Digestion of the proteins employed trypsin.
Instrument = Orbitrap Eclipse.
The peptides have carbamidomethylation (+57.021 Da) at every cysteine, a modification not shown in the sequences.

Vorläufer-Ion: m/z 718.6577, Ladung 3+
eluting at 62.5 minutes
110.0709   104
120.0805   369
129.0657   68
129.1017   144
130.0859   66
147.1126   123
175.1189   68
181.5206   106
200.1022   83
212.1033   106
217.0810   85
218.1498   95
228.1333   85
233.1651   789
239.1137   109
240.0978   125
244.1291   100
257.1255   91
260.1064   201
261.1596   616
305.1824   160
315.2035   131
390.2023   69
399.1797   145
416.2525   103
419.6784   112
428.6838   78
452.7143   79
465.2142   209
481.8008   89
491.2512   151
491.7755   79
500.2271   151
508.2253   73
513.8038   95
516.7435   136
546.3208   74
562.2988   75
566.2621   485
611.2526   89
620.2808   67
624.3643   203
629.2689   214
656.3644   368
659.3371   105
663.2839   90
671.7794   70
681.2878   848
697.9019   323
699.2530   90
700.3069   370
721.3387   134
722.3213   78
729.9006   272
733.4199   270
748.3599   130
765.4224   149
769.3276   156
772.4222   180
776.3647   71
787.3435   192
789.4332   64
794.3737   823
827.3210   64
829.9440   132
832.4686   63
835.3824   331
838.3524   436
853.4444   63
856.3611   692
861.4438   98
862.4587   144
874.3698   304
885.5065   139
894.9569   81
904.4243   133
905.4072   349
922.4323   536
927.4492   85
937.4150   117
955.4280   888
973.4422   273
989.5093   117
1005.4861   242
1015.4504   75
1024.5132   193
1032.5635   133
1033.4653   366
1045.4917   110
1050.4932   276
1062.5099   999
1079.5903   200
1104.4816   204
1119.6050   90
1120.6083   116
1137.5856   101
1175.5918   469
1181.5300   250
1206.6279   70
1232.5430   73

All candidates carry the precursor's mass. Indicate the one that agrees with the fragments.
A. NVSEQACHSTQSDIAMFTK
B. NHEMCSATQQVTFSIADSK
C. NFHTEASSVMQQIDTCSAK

NFHTEASSVMQQIDTCSAK, candidate C.

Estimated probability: 0.99
Assigned peaks: {"H immonium": 110.07, "F immonium": 120.08, "y1-H2O": 129.10, "y1-NH3": 130.09, "y1": 147.11, "int. DT": 217.08, "y2": 218.15, "int. HT": 239.11, "int. QQ": 257.13, "int. MQ": 260.11, "y3": 305.18, "b3": 399.18, "b8-H2O++": 428.68, "y8-H2O++": 452.71, "y4": 465.21, "b4": 500.23, "y9-H2O++": 516.74, "y5": 566.26, "b5-H2O": 611.25, "b5": 629.27, "y6-H2O": 663.28, "y6": 681.29, "b6": 700.31, "b7-H2O": 769.33, "y7-H2O": 776.36, "b7": 787.34, "y7": 794.37, "b8-H2O": 856.36, "b8": 874.37, "y8-H2O": 904.42, "y8-NH3": 905.41, "y8": 922.43, "b9-H2O": 955.43, "b9": 973.44, "y9-NH3": 1033.47, "y9": 1050.49, "b10": 1104.48, "y10": 1181.53, "b11": 1232.54}